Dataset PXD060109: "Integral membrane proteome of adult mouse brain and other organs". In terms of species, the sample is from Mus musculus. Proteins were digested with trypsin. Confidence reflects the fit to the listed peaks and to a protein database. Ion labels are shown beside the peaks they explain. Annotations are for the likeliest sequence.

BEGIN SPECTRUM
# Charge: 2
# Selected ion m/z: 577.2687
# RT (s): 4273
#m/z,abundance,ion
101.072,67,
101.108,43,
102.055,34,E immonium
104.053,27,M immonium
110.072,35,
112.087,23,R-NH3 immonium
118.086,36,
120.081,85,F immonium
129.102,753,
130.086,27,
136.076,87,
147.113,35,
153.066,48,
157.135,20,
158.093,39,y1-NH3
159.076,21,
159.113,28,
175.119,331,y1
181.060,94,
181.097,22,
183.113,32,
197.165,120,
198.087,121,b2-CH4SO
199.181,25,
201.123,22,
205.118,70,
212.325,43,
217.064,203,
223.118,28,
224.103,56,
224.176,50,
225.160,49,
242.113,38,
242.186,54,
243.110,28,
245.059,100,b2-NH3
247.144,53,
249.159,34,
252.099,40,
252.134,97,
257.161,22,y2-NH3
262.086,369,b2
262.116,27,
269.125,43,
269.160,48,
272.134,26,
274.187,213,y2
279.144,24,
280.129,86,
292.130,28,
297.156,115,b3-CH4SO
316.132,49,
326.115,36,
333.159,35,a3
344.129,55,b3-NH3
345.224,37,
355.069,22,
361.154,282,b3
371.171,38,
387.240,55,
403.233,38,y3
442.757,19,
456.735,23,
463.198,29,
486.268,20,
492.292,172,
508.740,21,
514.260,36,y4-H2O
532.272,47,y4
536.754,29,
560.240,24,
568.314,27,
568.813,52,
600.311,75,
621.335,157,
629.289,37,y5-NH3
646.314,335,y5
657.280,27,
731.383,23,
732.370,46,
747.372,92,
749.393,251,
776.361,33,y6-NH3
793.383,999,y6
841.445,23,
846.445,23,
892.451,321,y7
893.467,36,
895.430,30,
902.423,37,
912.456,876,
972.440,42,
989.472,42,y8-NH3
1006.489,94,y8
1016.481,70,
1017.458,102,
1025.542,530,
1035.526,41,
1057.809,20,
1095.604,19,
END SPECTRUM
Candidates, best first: {"M[Oxidation]NVFNT[Formyl]EVR": "high"}
Mods: oxidation on M1 and formylation on T6
Monoisotopic mass: 1152.5234 Da
Precursor error: -0.4 ppm
Intensity explained: 40%
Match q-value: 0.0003
Protein match: Sarcoplasmic/endoplasmic reticulum calcium ATPase 1 (Atp2a1, Q8R429)
Residues: 452-460
Observed mass: 1152.523 Da